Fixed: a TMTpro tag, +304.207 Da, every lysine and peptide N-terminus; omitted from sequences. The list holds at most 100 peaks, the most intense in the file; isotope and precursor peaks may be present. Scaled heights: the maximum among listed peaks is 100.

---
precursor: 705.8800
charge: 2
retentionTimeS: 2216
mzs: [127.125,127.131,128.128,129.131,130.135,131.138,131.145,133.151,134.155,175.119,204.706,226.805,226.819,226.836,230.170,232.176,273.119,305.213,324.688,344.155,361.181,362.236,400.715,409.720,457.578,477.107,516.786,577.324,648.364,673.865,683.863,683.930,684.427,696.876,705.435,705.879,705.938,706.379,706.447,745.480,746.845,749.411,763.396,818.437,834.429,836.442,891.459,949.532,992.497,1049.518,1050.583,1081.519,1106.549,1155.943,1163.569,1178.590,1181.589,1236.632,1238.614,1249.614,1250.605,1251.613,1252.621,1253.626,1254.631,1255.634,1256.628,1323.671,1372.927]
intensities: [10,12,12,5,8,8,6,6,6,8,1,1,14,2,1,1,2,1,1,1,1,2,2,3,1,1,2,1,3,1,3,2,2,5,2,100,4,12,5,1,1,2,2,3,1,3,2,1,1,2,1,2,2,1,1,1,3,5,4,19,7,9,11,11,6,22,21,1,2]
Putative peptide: GGTGATSLTADR
Assignment confidence: likely
Close rivals: GGTGATSITADR - long shot
The I/L forms fit the peaks equally well.
Assigned peaks for the first candidate:
- 127.125: reporter ion
- 127.131: reporter ion
- 128.128: reporter ion
- 129.131: reporter ion
- 130.135: reporter ion
- 131.138: reporter ion
- 131.145: reporter ion
- 133.151: reporter ion
- 134.155: reporter ion
- 175.119: y1
- 273.119: y2-NH3
- 305.213: intact tag
- 344.155: y3-NH3
- 361.181: y3
- 362.236: b1
- 577.324: b4
- 648.364: b5
- 696.876: precursor-H2O++
- 705.879: precursor++
- 706.379: precursor++ 13C
- 749.411: b6
- 763.396: y7
- 818.437: b7-H2O
- 834.429: y8
- 836.442: b7
- 891.459: y9
- 949.532: b8
- 992.497: y10
- 1049.518: y11
- 1050.583: b9
- 1236.632: b11

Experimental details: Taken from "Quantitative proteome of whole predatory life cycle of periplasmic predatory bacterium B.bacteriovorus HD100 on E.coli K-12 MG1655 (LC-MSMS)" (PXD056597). Sample organism: Bdellovibrio bacteriovorus HD100. Experimental condition: strain: HD100 and K-12 MG1655; material: cell pellet; genotype: wild type; medium: Ca/HEPES buffer. The digesting enzyme was trypsin. MS used: Orbitrap Fusion Lumos.